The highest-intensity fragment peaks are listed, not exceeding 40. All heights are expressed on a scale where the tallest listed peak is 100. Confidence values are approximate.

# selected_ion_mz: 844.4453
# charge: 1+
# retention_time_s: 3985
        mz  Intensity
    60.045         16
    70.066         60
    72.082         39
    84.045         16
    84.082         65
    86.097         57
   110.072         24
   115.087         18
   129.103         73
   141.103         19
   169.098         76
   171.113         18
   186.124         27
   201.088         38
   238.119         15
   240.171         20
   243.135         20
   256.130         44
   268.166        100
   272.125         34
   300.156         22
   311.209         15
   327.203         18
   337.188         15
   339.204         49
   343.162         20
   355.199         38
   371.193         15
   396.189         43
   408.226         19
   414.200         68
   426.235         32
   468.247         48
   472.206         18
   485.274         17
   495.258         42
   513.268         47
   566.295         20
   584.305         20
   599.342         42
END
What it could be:
1) SASPAVAEL (confidence 0.50)
2) VAEGGVAEI (confidence 0.50)
Another sequence also explains some of the peaks.
Measured neutral mass: 843.438 Da
Peak identities for the leading candidate: 268.166 = int. PAV, 414.200 = b(5)+, 70.066 = imm. P, 86.097 = imm. L/I, 339.204 = int. PAVA, 468.247 = int. PAVAE, 513.268 = b(6)+, 256.130 = int. ASP, 396.189 = b(5)-H2O+, 599.342 = y(6)+, 495.258 = b(6)-H2O+, 72.082 = imm. V, 355.199 = int. SPAV, 300.156 = int. VAE, 243.135 = y(2)-H2O+, 566.295 = b(7)-H2O+, 343.162 = b(4)+, 584.305 = b(7)+, 485.274 = a(6)+, 60.045 = a(1)+, 84.045 = imm. E-H2O, 238.119 = int. ASP-H2O, 371.193 = int. AVAE

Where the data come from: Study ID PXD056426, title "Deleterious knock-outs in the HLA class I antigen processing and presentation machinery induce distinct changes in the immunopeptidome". The material is from Homo sapiens. Keep in mind that nobody digested this sample with a protease before measuring it. Fragmentation was carried out by HCD, with Q Exactive HF as the instrument.